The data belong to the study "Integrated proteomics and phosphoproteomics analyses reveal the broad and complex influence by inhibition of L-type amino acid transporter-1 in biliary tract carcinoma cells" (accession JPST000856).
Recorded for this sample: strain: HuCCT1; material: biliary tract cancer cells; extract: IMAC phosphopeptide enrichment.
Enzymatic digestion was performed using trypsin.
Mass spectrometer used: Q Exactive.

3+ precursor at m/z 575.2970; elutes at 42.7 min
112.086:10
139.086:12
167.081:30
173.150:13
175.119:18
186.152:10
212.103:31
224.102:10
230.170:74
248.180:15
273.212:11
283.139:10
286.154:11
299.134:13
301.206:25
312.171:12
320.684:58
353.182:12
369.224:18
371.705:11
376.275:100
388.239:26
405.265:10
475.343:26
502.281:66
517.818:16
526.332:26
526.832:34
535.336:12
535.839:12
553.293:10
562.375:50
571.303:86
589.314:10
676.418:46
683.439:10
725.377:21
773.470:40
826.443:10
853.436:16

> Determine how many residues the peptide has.
Length: 12 residues.

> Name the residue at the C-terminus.
Lysine, K.

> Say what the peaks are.
376.28 is y(1), 475.34 is y(2), 562.38 is y(3), 676.42 is y(4), 773.47 is y(5), 301.21 is b(1), 388.24 is b(2), 502.28 is b(3), 571.30 is b(4)-H3PO4, 725.38 is b(6)-H3PO4, 853.44 is b(7)-H3PO4, 273.21 is a(1), 212.10 is int(PN), 283.14 is int(PGQ), 299.13 is int(PNS), 230.17 is whole tag

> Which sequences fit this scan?
[+229.1629]-ASNS[+79.9663]PGQPNSVK[+229.1629]
Estimated confidence: 99%

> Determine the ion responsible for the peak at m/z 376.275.
The m/z 376.275 peak is y(1), meaning the last residue (K), charge 1+.